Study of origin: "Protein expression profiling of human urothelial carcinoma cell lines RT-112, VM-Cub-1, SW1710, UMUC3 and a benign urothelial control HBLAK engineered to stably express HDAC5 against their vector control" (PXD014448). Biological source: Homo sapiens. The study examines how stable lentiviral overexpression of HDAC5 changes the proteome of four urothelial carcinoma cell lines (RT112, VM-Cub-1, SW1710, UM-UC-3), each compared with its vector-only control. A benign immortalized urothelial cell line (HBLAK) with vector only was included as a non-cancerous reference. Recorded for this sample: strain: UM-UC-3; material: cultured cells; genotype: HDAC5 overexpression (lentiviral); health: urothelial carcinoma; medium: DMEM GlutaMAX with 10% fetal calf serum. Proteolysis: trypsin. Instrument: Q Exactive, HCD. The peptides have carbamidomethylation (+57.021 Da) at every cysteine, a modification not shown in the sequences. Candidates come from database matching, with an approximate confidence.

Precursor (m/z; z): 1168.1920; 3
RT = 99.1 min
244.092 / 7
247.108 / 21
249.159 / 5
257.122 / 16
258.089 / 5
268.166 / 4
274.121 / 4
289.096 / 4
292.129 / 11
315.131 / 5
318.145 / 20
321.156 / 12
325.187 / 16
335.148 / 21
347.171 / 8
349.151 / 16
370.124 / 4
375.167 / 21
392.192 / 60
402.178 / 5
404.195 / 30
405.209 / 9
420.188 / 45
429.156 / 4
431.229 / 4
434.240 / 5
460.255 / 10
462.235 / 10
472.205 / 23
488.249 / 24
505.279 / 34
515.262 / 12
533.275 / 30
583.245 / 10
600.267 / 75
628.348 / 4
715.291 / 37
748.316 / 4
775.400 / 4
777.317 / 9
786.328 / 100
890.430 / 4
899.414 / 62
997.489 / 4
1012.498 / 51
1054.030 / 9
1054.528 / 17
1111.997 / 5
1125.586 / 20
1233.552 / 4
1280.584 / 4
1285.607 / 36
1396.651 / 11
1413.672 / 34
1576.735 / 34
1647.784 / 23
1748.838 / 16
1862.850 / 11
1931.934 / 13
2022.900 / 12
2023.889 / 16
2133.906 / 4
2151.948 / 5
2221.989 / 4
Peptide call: AGAGYILEDFNEAQ(+0.98)CNTAYQCLLIADQHCR (35%); else AGAGYILEDFNEAQCNTAYQCLLIADQHCR isolated at M+1 (35%); else AGAGYILEDFNEAQCN(+0.98)TAYQCLLIADQHCR (30%)
Protein: TP53-binding protein 1 (TP53BP1, Q12888)
Precursor neutral mass: 3501.554 Da
Annotated peaks for the first candidate:
  786.328 y6+
  600.267 y4+
  899.414 y7+
  392.192 a5+
  1012.498 y8+
  420.188 b5+
  715.291 y5+
  1285.607 y10+
  1413.672 y11+
  1576.735 y12+
  505.279 a6+
  533.275 b6+
  472.205 y3+
  1647.784 y13+
  335.148 y2+
  1125.586 y9+
  2023.889 y16+ iso1
  257.122 b4+
  1748.838 y14+
  349.151 y5-H2O++
  515.262 b6-H2O+
  2022.900 y16+
  292.129 y4-NH3++
  1396.651 y11-NH3+
  1862.850 y15+
  583.245 y4-NH3+
  244.092 internal NE
  402.178 b5-H2O+
  315.131 internal NEA
  1111.997 y18++
  2151.948 y17+
  890.430 b9+
  289.096 internal QC
  1280.584 b12+
  628.348 b7-H2O+
  2133.906 y17-H2O+
  1233.552 y20++
  775.400 b8+
  274.121 internal CL